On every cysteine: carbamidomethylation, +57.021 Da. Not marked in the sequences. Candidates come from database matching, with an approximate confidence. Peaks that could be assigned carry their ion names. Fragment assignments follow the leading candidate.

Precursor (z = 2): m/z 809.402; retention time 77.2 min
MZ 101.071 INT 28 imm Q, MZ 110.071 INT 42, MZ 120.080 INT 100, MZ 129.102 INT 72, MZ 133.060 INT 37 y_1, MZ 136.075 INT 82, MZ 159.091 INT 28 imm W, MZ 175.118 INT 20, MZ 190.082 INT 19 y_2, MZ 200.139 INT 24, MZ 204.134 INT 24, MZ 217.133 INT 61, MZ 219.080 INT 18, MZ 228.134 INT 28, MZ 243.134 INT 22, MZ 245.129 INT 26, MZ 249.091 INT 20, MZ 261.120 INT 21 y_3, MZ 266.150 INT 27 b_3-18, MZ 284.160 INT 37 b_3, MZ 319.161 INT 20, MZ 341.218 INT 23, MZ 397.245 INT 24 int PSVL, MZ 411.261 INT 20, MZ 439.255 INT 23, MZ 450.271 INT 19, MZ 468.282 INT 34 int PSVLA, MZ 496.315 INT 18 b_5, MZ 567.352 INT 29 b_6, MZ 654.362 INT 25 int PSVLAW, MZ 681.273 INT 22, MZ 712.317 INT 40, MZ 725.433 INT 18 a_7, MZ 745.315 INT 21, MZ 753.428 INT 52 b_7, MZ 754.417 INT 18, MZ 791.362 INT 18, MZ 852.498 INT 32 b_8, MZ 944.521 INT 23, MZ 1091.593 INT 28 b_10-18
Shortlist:
1. VPSVLAWVQETM[+15.9949]AGN (prob. 98%)
Elemental formula: C71H112N18O23S
Bond coverage: 8 of 14
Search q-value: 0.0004
Species: Zalophus californianus
Precursor neutral mass: 1616.789 Da

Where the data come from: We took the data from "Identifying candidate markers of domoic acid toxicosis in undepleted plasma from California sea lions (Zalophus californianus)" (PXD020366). Source organism: Zalophus californianus. Sample conditions: material: plasma, undepleted. The digesting enzyme was trypsin. Tandem mass spectra were obtained on Orbitrap Fusion Lumos.